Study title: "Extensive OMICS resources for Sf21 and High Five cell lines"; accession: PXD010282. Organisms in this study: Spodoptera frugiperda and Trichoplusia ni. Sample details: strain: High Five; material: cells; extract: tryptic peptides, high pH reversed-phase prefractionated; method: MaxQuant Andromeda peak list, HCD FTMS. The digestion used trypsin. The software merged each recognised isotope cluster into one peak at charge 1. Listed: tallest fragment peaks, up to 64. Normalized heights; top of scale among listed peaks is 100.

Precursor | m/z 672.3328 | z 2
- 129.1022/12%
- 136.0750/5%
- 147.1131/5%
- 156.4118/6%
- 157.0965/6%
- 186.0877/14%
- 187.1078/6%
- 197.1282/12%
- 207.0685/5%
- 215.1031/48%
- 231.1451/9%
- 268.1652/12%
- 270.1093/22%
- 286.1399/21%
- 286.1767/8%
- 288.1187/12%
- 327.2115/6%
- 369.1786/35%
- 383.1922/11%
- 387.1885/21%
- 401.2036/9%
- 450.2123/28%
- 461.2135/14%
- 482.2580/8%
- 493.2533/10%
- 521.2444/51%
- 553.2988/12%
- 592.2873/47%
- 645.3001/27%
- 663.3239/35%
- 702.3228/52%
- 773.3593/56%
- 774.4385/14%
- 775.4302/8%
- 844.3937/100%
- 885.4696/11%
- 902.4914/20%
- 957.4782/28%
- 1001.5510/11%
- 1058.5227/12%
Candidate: VDATLAAGPSHAAY
Confidence: 99%
Chemical formula: C59H90N16O20
Theoretical neutral mass: 1342.6517 Da
Precursor error: -0.5 ppm
Bond coverage: 8 of 13
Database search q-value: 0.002
Specificity: one end was not made by the enzyme
Order not shown by the fragments: V1-D2, P9-S10, H11-Y14
Assignments:
imm. Y	136.0750
a2+	187.1078
b2+	215.1031
int. ATL-H2O	268.1652
int. DAT-H2O	270.1093
b3+	286.1399
int. ATL	286.1767
int. DAT	288.1187
b4-H2O+	369.1786
b4+	387.1885
int. DATL	401.2036
y4+	461.2135
b5-H2O+	482.2580
b6-H2O+	553.2988
y6+	645.3001
p-H2O++	663.3239
y7+	702.3228
y8+	773.3593
y9+	844.3937
y10+	957.4782
y11+	1058.5227